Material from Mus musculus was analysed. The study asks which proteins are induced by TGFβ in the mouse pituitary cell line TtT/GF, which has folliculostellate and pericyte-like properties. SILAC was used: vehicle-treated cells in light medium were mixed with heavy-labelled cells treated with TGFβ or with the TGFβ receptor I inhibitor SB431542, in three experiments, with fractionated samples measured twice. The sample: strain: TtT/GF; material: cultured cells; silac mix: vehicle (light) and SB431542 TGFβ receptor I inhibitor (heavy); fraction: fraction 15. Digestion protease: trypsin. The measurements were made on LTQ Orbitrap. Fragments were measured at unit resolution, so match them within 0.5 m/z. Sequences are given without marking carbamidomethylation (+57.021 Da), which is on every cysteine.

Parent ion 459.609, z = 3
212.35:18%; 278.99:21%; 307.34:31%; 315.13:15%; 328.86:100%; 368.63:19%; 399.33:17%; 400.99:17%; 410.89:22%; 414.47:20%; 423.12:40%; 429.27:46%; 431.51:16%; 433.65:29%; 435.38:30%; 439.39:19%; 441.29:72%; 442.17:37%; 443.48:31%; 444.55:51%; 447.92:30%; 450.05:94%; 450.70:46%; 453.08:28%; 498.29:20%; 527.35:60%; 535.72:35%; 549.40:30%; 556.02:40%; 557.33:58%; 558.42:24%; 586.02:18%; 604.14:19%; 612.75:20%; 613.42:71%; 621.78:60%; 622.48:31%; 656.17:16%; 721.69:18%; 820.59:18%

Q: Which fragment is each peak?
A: 307.34 = y3, 444.55 = y4, 557.33 = y5, 621.78 = y11^2, 721.69 = b6, 820.59 = b7, 410.89 = b7^2, 535.72 = b9^2, 604.14 = b11-H2O^2, 328.86 = y6^2 or y9^3, 558.42 = y5 isotope

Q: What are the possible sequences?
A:
  K[+6.0201]QMVIDVLHPGK[+6.0201] (confidence 99%)

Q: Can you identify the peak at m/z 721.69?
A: The m/z 721.69 peak is b6, meaning the first 6 residues (KQMVID), charge 1+.

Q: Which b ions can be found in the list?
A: b6, b7 and b9.

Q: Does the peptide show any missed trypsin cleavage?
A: Missed sites: 0.

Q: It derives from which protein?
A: Small ribosomal subunit protein eS24 (Rps24, P62849), residues 21 to 32.